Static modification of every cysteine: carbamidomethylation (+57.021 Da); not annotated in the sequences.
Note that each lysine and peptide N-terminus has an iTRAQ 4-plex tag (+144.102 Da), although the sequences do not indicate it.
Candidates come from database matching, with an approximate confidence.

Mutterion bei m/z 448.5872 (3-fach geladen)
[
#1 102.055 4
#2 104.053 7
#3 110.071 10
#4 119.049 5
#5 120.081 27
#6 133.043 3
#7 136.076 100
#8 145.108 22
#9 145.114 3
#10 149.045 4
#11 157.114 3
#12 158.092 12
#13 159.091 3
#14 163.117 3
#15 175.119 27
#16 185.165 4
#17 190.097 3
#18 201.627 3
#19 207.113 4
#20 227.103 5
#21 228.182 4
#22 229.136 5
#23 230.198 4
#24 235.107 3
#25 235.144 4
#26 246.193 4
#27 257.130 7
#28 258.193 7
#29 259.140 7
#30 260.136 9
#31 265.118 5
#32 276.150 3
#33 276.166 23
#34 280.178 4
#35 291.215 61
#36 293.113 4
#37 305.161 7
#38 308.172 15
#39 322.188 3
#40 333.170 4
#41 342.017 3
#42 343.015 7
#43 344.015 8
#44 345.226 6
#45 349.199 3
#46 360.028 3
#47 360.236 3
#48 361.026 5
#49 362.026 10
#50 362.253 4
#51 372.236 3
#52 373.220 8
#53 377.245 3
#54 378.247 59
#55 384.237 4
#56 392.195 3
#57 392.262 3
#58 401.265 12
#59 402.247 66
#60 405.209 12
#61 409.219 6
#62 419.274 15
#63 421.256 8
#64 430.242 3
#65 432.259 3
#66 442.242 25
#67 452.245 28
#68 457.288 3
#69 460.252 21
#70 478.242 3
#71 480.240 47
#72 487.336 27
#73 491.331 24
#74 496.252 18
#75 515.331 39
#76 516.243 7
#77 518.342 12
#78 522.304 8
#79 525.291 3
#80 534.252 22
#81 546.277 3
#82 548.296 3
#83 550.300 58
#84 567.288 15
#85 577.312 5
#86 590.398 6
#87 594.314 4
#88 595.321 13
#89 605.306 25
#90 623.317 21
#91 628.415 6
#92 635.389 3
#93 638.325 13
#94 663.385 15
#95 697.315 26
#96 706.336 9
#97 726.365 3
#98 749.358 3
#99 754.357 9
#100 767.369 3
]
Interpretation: DLSYMVISK 99%
PTMs: only the fixed ones | Chemical formula: C55[13C]6H102N12[15N]2O17S | Calculated monoisotopic mass: 1342.7410 Da | Error: -0.9 ppm | Bonds covered: 8 of 8 | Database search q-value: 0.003 | From protein: CD109 antigen (Cd109, Q8R422) | Species: Mus musculus | Neutral mass: 1342.740 Da | Order not fixed by the main ion series: none
What each peak is: 104.053 (imm. M) | 136.076 (imm. Y) | 145.108 (tag ion) | 260.136 (b1) | 291.215 (y1) | 345.226 (a2) | 360.236 (y2-18) | 373.220 (b2) | 378.247 (y2) | 432.259 (a3) | 442.242 (b3-18) | 460.252 (b3) | 491.331 (y3) | 590.398 (y4) | 595.321 (a4) | 605.306 (b4-18) | 623.317 (b4) | 726.365 (a5) | 754.357 (b5)

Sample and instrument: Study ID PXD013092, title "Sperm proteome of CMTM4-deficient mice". The sample derives from Mus musculus. Sample details: material: sperm; itraq mix: Cmtm4 knockout and wild type. Proteins were proteolysed with trypsin. Data were collected on Q Exactive.